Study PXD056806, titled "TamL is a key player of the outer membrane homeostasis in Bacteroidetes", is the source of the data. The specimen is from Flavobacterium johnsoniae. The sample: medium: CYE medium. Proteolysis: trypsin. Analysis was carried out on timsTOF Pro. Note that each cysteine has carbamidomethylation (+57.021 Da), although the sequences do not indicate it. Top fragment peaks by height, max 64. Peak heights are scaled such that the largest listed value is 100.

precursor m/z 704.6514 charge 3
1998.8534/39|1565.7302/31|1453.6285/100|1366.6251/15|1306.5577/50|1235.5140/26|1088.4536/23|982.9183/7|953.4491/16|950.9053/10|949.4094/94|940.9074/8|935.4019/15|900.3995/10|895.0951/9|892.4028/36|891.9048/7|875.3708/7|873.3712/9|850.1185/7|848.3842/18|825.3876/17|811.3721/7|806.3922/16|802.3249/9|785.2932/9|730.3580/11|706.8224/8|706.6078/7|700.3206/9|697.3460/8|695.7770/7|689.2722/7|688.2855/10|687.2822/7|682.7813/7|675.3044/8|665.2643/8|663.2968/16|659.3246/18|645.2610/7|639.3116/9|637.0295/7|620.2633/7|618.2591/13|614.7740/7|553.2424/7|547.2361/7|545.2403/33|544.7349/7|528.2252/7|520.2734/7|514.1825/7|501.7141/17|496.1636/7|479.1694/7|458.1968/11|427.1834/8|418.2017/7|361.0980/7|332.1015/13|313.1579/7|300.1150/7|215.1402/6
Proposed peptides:
  LTDSEIFAFSQANSEHCR | 0.99
Modified residues: only the fixed ones
Chemical formula: C89H134N26O32S
Monoisotopic mass: 2110.9378 Da
Precursor error: -2.6 ppm
Backbone bonds with an ion: 11 of 17
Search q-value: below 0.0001
Source protein: Phosphoribosylformylglycinamidine synthase (purL, A0A1J7BM76)
Residues: 152-169
Protein's organism: Flavobacterium johnsoniae
Assigned peaks:
y12 1453.6285
y16^2 949.4094
y11 1306.5577
y17 1998.8534
y10 1235.5140
y9 1088.4536
b6 659.3246
y14^2 848.3842
b7 806.3922
y10^2 618.2591
y5 688.2855
y7 873.3712
y6-NH3 785.2932
y6 802.3249
y16-NH3^2 940.9074
y9^2 544.7349
y15^2 891.9048
b5-H2O 528.2252
y11-NH3^2 645.2610
b2 215.1402